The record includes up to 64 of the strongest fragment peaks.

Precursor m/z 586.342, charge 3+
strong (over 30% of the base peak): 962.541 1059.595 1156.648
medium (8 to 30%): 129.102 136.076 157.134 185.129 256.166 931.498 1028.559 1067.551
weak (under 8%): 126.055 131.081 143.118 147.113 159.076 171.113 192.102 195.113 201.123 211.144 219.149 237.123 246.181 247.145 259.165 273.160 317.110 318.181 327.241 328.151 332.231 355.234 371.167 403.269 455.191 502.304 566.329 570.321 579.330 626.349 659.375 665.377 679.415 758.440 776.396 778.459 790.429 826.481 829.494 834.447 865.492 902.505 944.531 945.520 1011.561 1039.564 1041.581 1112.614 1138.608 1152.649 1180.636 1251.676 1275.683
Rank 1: ALAVFVPPPSLQAYRK
Reliability: confident, 99%
Close rivals: none in contention
Modified residues: none; Molecular formula: C84H133N21O20; Calculated mass: 1756.0036 Da; Backbone bonds with an ion: 11 of 15; From protein: Small ribosomal subunit protein eS7 (RPS7A, Q5AJ93); Taxon: Candida albicans; Stretches of unproven order: A1-L2, Q12-R15
Marked peaks: 129.102 [y1-H2O] | 136.076 [Imm-Y] | 143.118 [internal-AV-CO] | 147.113 [y1] | 157.134 [a2] | 171.113 [internal-AV] | 185.129 [b2] | 195.113 [internal-PP] | 201.123 [internal-SL] | 219.149 [internal-VF-CO] | 247.145 [internal-VF] | 256.166 [b3] | 318.181 [internal-AVF] | 327.241 [a4] | 355.234 [b4] | 502.304 [b5] | 570.321 [y10-NH3²⁺] | 665.377 [y5] | 778.459 [y6] | 865.492 [y7] | 944.531 [y8-H2O] | 945.520 [y8-NH3] | 962.541 [y8] | 1041.581 [y9-H2O] | 1059.595 [y9] | 1156.648 [y10]
Apparently also in the isolation window: YKLREETFIANEGVYTGQFIYAGKK, charge 5, m/z 585.91; its peaks: 332.231 [y3] | 403.269 [y4] | 566.329 [y5] | 679.415 [y6] | 826.481 [y7] | 1011.561 [y9] | 1067.551 [b8] | 1112.614 [y10] | 1180.636 [b9] | 1251.676 [b10] | 1275.683 [y11]

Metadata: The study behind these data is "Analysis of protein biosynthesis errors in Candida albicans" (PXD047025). Species of origin: Candida albicans. Glass-bead lysis, then 12% SDS-PAGE with 8 gel fractions per lane and in-gel tryptic digestion. C18 nanoLC with a 92 min gradient on a Q Exactive, DDA top-10 HCD. Reinjections used exclusion lists of the most abundant peptides. Experimental condition: strain: T0; genotype: wild type; material: cells; medium: YPD; time: exponential phase (OD 1.0-1.5). Proteolysis: trypsin. What were the spectra measured on? Q Exactive.